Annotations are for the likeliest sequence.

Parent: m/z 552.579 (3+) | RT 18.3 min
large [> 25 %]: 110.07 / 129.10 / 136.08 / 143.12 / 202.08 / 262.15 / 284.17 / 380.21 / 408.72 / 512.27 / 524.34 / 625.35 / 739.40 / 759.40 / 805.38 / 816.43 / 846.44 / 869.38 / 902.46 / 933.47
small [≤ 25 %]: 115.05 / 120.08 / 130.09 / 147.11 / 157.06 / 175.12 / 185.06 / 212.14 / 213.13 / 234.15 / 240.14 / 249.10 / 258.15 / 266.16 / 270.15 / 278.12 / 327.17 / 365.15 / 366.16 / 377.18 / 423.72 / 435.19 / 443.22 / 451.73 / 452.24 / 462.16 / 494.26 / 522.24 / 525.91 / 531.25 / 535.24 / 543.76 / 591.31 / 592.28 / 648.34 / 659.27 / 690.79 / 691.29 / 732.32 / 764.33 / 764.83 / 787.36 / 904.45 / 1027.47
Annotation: y_1 at 147.11, y_2 at 234.15, y_7 at 869.38, y_7²⁺ at 435.19, y_11²⁺ at 690.79, y_12²⁺ at 764.33, b_4 at 522.24, b_6 at 787.36, y_1-H2O at 129.10, y_1-NH3 at 130.09, y_7-CH4SO at 805.38, y_12-CH4SO²⁺ at 732.32, prec-CH4SO³⁺ at 531.25, immonium H at 110.07, immonium F at 120.08, y_11²⁺ iso1 at 691.29, y_12²⁺ iso1 at 764.83
Hits: {"KFMDQHPEM(+15.99)DFSK": "90%"}
Formula: C72H106N18O23S2
Calculated monoisotopic mass: 1654.7120 Da
Explained intensity: 22%
Bonds covered: 6 of 12
Protein match: Nuclear migration protein nudC (NUDC, Q9Y266)
Location: 315-327
Order taken from the database: M3-D4, Q5-H6, P7-F11

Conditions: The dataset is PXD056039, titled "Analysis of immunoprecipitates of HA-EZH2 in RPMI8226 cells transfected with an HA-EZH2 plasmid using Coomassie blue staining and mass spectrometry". Organism(s): Homo sapiens. Conditions of this sample: strain: RPMI8226; material: myeloma cell line immunoprecipitate; genotype: transfected with HA-EZH2 plasmid; treatment: anti-HA immunoprecipitation (bait HA-EZH2); extract: anti-HA immunoprecipitate, SDS-PAGE gel band, trypsin digest. Enzyme: trypsin. MS/MS on LTQ Orbitrap, fragmentation by HCD.